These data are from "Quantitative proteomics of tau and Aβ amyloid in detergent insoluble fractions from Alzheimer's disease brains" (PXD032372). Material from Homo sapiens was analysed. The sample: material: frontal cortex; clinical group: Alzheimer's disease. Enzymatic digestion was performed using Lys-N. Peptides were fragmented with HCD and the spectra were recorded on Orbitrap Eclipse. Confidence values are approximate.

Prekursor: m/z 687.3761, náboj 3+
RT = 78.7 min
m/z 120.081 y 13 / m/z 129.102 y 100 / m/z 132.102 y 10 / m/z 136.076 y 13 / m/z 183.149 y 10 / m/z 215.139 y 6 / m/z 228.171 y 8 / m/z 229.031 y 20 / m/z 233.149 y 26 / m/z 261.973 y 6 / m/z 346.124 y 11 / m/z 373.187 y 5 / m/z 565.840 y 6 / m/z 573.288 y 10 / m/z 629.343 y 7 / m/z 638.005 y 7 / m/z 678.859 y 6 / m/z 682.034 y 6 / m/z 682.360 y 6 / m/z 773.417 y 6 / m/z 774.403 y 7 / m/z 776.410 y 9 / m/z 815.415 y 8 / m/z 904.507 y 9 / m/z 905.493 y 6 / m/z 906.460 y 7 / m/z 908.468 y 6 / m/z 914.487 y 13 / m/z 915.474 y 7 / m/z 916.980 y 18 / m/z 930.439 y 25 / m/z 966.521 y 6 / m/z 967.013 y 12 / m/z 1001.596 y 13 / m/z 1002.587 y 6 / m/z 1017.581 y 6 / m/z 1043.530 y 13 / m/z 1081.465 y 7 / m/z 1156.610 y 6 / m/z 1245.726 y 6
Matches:
  KVSEEIEDIIKKGETQTL, secure, 99%
PTMs: none
Elemental formula: C89H154N22O33
Monoisotopic mass: 2059.1049 Da
Error: +0.8 ppm
Matched intensity: 46%
Source protein: Gamma-glutamylcyclotransferase (GGCT, O75223)
Species: Homo sapiens
Precursor neutral mass: 2059.106 Da
Residues whose order the peaks leave open: S3-E5, I6-E7, K12-Q16
Identified fragments:
y(1) 132.102
y(2)-H2O 215.139
b(2) 228.171
y(2) 233.149
int SEE 346.124
y(10) 2+ 565.840
b(5) 573.288
y(12)-H2O 2+ 678.859
y(7) 776.410
b(7) 815.415
y(8) 904.507
b(16)-H2O 2+ 905.493
y(16)-NH3 2+ 908.468
b(16) 2+ 914.487
y(16) 2+ 916.980
b(8) 930.439
y(17) 2+ 966.521
y(9) 1017.581
b(9) 1043.530
b(10) 1156.610
y(11) 1245.726